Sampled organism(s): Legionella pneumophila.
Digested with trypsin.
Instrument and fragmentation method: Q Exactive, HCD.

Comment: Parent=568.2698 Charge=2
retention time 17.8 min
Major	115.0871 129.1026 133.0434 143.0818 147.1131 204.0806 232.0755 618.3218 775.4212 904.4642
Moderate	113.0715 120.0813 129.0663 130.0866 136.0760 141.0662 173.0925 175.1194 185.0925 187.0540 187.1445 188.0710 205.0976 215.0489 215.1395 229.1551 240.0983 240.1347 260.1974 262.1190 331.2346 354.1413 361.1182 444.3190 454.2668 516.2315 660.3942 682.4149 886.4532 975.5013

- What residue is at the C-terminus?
  K (lysine).

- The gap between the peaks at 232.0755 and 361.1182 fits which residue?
  A residue mass of 129.0426, that of glutamate (E), matches the observed gap of 129.0427.

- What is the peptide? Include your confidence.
  C[Carbamidomethyl]AEDSELAIK
Confidence in the match: 99%

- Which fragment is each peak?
  147.1131 -> y1; 260.1974 -> y2; 331.2346 -> y3; 444.3190 -> y4; 660.3942 -> y6; 775.4212 -> y7; 904.4642 -> y8; 975.5013 -> y9; 232.0755 -> b2; 361.1182 -> b3; 129.1026 -> y1-H2O; 130.0866 -> y1-NH3; 886.4532 -> y8-H2O; 133.0434 -> a1; 204.0806 -> a2

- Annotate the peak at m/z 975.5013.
  The peak at m/z 975.5013 belongs to y9, i.e. the last 9 residues (AEDSELAIK), charge 1+.